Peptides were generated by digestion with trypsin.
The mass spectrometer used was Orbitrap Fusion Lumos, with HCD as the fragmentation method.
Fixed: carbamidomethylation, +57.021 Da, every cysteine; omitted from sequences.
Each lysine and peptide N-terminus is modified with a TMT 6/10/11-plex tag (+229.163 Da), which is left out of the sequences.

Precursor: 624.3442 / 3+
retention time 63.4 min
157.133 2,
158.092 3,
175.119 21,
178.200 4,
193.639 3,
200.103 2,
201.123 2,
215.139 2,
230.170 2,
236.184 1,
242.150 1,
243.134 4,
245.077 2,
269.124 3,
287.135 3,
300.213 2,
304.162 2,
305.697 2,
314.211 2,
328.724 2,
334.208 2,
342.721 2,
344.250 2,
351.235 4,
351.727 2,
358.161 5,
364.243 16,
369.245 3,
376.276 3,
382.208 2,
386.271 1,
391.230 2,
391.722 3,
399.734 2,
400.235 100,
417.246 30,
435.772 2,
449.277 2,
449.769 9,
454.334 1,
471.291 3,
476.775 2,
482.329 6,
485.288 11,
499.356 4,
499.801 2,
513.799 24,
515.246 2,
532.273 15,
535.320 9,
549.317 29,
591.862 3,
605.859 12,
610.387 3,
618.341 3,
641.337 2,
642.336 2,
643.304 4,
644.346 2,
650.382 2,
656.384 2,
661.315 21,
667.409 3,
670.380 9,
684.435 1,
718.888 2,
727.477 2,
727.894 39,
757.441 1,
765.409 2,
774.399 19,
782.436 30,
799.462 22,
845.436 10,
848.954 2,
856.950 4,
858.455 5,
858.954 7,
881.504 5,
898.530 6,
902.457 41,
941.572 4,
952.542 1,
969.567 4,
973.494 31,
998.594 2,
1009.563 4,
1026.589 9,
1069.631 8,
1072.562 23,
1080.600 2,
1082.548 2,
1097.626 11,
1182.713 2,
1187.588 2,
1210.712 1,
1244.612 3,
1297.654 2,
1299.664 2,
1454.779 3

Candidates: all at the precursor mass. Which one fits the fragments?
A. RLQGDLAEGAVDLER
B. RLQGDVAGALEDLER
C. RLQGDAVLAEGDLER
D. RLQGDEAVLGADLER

B, namely RLQGDVAGALEDLER.

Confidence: confident
Fragment annotation:
m/z 158.092: y(1)-NH3
m/z 175.119: y(1)
m/z 193.639: b(1)++
m/z 200.103: internal AGA
m/z 215.139: internal LE-CO
m/z 230.170: cleaved tag
m/z 242.150: internal LQ
m/z 243.134: internal LE
m/z 245.077: internal ED
m/z 287.135: y(2)-NH3
m/z 304.162: y(2)
m/z 305.697: b(3)-NH3++
m/z 314.211: b(3)++
m/z 334.208: b(4)-NH3++
m/z 342.721: b(4)++
m/z 358.161: internal LED
m/z 386.271: b(1)
m/z 391.230: b(5)-H2O++
m/z 391.722: b(5)-NH3++
m/z 400.235: b(5)++
m/z 417.246: y(3)
m/z 449.769: b(6)++
m/z 476.775: b(7)-NH3++
m/z 482.329: b(2)-NH3
m/z 485.288: b(7)++
m/z 499.356: b(2)
m/z 513.799: b(8)++
m/z 515.246: y(4)-NH3
m/z 532.273: y(4)
m/z 549.317: b(9)++
m/z 605.859: b(10)++
m/z 610.387: b(3)-NH3
m/z 618.341: precursor-H2O+++
m/z 643.304: y(5)-H2O
m/z 661.315: y(5)
m/z 667.409: b(4)-NH3
m/z 670.380: b(11)++
m/z 684.435: b(4)
m/z 718.888: b(12)-H2O++
m/z 727.894: b(12)++
m/z 774.399: y(6)
m/z 782.436: b(5)-NH3
m/z 799.462: b(5)
m/z 845.436: y(7)
m/z 848.954: b(14)++
m/z 881.504: b(6)-NH3
m/z 898.530: b(6)
m/z 902.457: y(8)
m/z 941.572: a(7)
m/z 952.542: b(7)-NH3
m/z 969.567: b(7)
m/z 973.494: y(9)
m/z 998.594: a(8)
m/z 1009.563: b(8)-NH3
m/z 1026.589: b(8)
m/z 1069.631: a(9)
m/z 1072.562: y(10)
m/z 1080.600: b(9)-NH3
m/z 1097.626: b(9)
m/z 1182.713: a(10)
m/z 1187.588: y(11)
m/z 1210.712: b(10)
m/z 1244.612: y(12)
m/z 1454.779: b(12)